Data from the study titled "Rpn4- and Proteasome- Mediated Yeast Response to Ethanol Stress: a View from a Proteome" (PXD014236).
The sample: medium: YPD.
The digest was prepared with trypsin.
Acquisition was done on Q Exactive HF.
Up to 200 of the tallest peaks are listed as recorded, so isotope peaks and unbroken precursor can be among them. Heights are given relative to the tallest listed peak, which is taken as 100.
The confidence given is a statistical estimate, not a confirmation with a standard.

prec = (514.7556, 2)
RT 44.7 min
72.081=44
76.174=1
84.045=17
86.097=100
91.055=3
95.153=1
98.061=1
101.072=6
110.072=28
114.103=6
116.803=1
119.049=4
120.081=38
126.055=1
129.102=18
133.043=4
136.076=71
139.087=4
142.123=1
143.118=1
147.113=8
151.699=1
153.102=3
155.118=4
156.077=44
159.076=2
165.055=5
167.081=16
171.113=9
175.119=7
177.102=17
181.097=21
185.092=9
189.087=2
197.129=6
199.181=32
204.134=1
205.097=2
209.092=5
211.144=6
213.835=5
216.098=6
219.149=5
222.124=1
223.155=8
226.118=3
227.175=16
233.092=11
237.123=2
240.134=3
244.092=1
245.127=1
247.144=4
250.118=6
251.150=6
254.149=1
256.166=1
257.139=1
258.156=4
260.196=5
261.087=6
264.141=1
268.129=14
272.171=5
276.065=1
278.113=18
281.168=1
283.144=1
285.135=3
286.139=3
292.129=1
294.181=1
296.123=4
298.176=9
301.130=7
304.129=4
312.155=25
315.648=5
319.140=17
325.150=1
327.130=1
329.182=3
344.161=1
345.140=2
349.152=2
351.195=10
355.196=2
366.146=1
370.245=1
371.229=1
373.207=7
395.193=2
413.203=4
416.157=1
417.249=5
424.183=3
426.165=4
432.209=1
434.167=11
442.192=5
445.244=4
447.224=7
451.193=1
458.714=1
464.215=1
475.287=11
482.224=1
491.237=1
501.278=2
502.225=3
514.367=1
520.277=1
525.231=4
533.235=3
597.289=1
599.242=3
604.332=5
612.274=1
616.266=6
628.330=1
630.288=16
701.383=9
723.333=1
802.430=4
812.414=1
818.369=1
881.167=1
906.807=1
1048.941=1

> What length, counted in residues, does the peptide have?
It contains 9 residues.

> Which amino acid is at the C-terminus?
H = histidine.

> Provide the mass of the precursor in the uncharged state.
The expression (m/z − 1.00728) × 2 evaluates to 1027.497 Da.

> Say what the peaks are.
156.077 [y_1 +H]; 319.140 [y_2 +Y]; 434.167 [y_3 +D]; 533.235 [y_4 +V]; 630.288 [y_5 +P]; 315.648 [y_5^2]; 818.369 [y_7 +ST]; 211.144 [b_2 +IP]; 298.176 [b_3 +S]; 301.130 [y_2-H2O]; 416.157 [y_3-H2O]; 612.274 [y_5-H2O]; 268.129 [internal PST-H2O]; 286.139 [internal PST]; 312.155 [internal PVD]; 413.203 [internal TPVD]; 597.289 [internal PSTPVD]; 72.081 [imm(V)]; 86.097 [imm(L/I)]; 110.072 [imm(H)]; 136.076 [imm(Y)]

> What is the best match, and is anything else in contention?
IPSTPVDYH (firm, 99%)